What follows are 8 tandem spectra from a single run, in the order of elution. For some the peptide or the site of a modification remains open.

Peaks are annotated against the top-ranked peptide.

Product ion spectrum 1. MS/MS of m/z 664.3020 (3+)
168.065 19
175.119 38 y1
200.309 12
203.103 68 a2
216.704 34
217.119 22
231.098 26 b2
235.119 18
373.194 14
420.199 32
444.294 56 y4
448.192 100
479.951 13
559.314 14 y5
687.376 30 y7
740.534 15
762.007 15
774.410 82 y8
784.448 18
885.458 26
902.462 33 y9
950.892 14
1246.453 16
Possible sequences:
#1 TEDSDRM[Oxidation]THQSGADVAVR (highly likely)
Source protein: Glutaminase GtaA (ALT_2056, A0AAN6BLF8)
Termini: one end was not made by the enzyme

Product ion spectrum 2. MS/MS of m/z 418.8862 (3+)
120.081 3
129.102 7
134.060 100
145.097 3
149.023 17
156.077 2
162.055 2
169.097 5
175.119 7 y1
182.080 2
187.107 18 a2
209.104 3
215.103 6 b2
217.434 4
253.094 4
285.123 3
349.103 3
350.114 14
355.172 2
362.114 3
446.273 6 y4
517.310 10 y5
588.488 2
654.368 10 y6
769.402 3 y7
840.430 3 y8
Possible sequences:
#1 VDVTADHATVAR (almost certain)
Termini: one end was not made by the enzyme

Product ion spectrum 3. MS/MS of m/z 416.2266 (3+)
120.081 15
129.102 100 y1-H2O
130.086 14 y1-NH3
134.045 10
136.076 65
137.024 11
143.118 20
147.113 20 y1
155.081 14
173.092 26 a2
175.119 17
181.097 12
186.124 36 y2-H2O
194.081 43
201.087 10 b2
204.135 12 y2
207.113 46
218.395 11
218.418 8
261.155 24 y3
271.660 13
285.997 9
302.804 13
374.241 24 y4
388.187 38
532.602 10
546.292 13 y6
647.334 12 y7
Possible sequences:
#1 AEGKTLTGDLGGK (almost certain)
Termini: one end was not made by the enzyme

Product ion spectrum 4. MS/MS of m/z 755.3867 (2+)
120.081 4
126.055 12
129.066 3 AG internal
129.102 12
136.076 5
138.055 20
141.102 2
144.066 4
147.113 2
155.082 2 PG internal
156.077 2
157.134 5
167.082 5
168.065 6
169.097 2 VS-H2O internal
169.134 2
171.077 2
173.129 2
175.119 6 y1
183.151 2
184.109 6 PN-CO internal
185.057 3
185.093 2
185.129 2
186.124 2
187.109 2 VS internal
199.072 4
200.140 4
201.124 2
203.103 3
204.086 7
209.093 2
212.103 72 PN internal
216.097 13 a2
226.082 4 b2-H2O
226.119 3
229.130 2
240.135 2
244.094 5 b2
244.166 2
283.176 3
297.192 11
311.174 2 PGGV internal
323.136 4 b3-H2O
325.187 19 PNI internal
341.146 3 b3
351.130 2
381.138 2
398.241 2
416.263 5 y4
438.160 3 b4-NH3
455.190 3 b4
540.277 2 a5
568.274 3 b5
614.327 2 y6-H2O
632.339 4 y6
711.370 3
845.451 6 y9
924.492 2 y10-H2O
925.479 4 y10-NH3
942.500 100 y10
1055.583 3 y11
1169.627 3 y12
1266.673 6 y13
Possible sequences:
#1 NEPNIPGGVSEAGLR (almost certain)
Termini: one end was not made by the enzyme

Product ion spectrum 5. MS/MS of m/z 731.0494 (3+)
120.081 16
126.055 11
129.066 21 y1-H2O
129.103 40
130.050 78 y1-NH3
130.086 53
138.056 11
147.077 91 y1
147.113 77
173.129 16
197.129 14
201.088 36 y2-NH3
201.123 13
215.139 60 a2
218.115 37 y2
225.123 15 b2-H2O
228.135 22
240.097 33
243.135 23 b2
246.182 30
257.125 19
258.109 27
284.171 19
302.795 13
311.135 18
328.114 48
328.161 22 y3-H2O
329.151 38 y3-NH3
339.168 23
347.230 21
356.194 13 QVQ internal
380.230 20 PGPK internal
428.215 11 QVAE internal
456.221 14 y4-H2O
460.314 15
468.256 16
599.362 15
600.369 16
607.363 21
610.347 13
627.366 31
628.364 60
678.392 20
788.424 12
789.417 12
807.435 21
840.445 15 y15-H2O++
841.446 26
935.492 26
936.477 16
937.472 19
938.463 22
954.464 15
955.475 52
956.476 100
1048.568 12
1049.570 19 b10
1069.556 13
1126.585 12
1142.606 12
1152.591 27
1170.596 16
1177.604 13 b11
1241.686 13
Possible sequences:
#1 ELPGPKQVAEQLAEQVQQAQ (more likely than not)

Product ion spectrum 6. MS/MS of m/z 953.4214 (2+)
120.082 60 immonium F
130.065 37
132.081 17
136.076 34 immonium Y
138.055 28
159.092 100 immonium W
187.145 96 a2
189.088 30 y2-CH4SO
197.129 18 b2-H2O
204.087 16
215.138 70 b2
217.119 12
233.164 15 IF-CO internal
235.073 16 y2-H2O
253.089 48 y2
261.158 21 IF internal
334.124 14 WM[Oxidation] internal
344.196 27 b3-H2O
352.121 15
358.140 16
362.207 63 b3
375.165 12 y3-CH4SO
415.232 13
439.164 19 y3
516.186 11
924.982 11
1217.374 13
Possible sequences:
#1 TIFLTAGDAGNGADYWM[Oxidation]S (about even)

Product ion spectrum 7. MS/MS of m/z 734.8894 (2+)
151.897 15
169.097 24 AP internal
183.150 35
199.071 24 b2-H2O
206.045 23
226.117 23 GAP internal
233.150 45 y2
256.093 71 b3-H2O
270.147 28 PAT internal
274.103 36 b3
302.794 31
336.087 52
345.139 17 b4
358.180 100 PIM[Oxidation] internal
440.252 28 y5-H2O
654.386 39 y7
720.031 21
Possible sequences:
#1 DTGAPIM[Oxidation]IPVGPATL (highly likely)
Source protein: ATP synthase subunit beta (ALT_6873, A0AAN4PNT8)
Termini: one end was not made by the enzyme

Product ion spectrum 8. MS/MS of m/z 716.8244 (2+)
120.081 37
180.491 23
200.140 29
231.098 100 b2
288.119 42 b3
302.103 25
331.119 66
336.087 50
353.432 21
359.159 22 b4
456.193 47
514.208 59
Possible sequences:
#1 TEGAPGWDMQDLL (more likely than not)

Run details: The peptides result from digestion with trypsin. The spectra were recorded on Q Exactive HF.